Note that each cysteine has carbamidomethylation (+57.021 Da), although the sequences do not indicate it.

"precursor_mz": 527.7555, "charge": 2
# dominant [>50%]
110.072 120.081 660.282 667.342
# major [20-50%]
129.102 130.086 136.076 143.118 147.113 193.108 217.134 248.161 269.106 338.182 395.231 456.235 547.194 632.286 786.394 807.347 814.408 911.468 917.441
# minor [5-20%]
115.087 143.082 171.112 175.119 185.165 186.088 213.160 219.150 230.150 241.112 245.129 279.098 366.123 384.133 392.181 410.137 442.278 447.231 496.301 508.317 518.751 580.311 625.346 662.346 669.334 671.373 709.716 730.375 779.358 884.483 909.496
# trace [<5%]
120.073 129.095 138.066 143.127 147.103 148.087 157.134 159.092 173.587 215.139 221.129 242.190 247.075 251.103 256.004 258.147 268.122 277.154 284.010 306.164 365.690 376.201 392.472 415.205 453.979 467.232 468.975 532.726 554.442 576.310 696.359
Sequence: HMDYLFTK
Chance of being right: 99%
Modified residues: none; Elemental formula: C49H71N11O13S; Mass error: +1.0 ppm; Share of listed intensity explained: 56%; Backbone bonds with an ion: 7 of 7; From protein: Uroplakin-1a (UPK1A, O00322); Position in protein: 209-216; Organism: Homo sapiens; Neutral mass: 1053.496 Da
Ions assigned: {"immonium H": 110.072, "immonium F": 120.081, "y1-H2O": 129.102, "y1-NH3": 130.086, "immonium Y": 136.076, "y1": 147.113, "y2-H2O": 230.150, "a2": 241.112, "internal MD": 247.075, "y2": 248.161, "internal DY-CO": 251.103, "b2": 269.106, "internal YL": 277.154, "internal DY": 279.098, "b3-H2O": 366.123, "b3": 384.133, "internal DYL": 392.181, "y3": 395.231, "internal MDY": 410.137, "y4": 508.317, "prec-H2O^2": 518.751, "b4": 547.194, "a5": 632.286, "b5": 660.282, "y5": 671.373, "a6": 779.358, "y6": 786.394, "b6": 807.347, "y7": 917.441}

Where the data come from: The material is from Homo sapiens. Fragmentation used: HCD.